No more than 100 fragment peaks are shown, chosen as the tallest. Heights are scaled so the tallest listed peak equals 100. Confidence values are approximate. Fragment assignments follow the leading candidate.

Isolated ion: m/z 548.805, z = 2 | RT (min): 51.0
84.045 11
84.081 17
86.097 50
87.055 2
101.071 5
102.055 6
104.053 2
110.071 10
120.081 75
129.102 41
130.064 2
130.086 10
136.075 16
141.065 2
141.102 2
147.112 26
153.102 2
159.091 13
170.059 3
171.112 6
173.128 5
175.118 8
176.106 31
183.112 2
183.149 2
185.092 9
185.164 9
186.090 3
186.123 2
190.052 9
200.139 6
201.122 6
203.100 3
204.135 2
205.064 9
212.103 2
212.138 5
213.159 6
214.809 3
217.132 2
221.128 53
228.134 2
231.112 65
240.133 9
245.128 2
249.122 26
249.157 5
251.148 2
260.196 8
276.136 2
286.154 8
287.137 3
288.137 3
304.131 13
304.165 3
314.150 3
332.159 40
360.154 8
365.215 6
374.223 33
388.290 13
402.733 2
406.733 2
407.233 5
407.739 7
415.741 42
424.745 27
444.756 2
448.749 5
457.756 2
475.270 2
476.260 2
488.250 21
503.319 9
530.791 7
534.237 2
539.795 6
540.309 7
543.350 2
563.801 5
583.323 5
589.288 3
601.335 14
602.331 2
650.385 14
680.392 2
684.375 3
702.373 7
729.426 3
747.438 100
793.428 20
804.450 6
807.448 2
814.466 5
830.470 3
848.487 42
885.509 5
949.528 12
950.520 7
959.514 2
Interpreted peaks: 147.112: y1 +K; 260.196: y2 +L; 388.290: y3 +K; 503.319: y4 +D; 650.385: y5 +F; 747.438: y6 +P; 374.223: y6++; 848.487: y7 +T; 424.745: y7++; 949.528: y8 +T; 475.270: y8++; 249.122: b2 +FT; 129.102: y1-H2O; 130.086: y1-NH3; 729.426: y6-H2O; 365.215: y6-H2O++; 830.470: y7-H2O; 415.741: y7-H2O++; 231.112: b2-H2O; 332.159: b3-H2O; 221.128: a2; 539.795: precursor-H2O++; 185.092: int(TT-H2O); 203.100: int(TT); 217.132: int(PF-CO); 245.128: int(PF); 360.154: int(PFD); 488.250: int(PFDK); 601.335: int(PFDKL); 84.081: K-NH3 immonium; 86.097: L/I immonium; 120.081: F immonium
Leading candidate: FTTPFDKLK (near certain)
Theoretical neutral mass: 1095.5964 Da
Explained intensity: 68%
Cleavages seen: 8 of 8
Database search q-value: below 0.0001
From protein: Apolipophorins (100120378, A0A7M7G5E8)
Precursor neutral mass: 1095.595 Da

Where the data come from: The biological source of the sample is Nasonia vitripennis. Digestion: trypsin. Instrument: Q Exactive HF.